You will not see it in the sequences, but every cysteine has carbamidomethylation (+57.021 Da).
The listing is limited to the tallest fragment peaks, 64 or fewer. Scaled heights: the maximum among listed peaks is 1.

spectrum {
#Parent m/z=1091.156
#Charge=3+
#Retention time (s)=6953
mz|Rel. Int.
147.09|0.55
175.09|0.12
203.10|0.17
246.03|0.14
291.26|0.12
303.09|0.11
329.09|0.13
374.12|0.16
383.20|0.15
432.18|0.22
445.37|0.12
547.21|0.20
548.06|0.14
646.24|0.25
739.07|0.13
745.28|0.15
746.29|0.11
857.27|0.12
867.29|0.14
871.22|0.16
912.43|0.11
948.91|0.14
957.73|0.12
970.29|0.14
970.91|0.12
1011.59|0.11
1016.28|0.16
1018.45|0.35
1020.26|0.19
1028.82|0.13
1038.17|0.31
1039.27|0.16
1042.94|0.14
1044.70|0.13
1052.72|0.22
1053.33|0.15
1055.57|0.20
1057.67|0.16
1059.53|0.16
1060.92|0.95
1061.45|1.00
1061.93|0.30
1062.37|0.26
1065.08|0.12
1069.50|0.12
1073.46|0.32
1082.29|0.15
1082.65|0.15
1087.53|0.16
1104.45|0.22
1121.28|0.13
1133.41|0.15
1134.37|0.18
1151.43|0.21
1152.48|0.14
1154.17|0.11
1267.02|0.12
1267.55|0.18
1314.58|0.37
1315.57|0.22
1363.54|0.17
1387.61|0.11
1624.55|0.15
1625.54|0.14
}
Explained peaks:
175.09 y1+
246.03 y2+
432.18 y4+
547.21 y5+
646.24 y6+
745.28 y7+
948.91 y17++
1061.45 y19++
1104.45 y10-NH3+
1133.41 b10-H2O+
1151.43 b10+
1152.48 b10+ isotope
1267.55 y23++
1363.54 y12+
1624.55 y14+
1625.54 y14+ isotope
Proposed peptide: YALDEM[Oxidation]PTTLPQGTINM[Oxidation]NQCTDVVDGEAR
How sure: 0.90
Calculated mass: 3270.4479 Da; Intensity explained: 28%; Backbone bonds with an ion: 11 of 28; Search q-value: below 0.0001; Measured neutral mass: 3270.446 Da; Stretches of unproven order: Y1-M6, P7-L10, P11-Q12, G13-I15, N16-M17, N18-D22, G26-E27

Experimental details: Sample from Mus musculus. Cleaved with trypsin. The instrument was Orbitrap Fusion Lumos, and the fragmentation method was HCD. Fragments were measured at unit resolution, so match them within 0.5 m/z.